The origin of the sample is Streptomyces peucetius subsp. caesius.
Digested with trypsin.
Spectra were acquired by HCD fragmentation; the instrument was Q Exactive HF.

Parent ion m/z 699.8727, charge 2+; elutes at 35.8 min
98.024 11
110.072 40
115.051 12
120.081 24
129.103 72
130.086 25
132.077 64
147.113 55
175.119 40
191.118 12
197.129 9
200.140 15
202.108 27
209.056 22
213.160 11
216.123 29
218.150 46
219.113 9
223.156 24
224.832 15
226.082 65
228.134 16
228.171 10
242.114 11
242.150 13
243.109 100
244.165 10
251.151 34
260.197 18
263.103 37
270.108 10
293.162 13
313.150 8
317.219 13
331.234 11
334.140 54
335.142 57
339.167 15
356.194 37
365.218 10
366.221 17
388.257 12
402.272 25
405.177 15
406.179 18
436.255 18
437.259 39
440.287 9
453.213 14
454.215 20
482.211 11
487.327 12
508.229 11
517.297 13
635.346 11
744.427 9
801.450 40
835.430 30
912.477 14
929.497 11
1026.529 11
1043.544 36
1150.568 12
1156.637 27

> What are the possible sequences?
* NQLNQGNLDAALK (high, 99%)

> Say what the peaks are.
129.103: y1-H2O
130.086: y1-NH3
147.113: y1
226.082: b2-NH3
243.109: b2
260.197: y2
331.234: y3
339.167: b3-NH3
356.194: b3
402.272: y4
453.213: b4-NH3
517.297: y5
744.427: y7
801.450: y8
912.477: y9-NH3
929.497: y9
1026.529: y10-NH3
1043.544: y10
1156.637: y11

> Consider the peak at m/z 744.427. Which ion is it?
That peak, m/z 744.427, is y7: the last 7 residues (NLDAALK), charge 1+.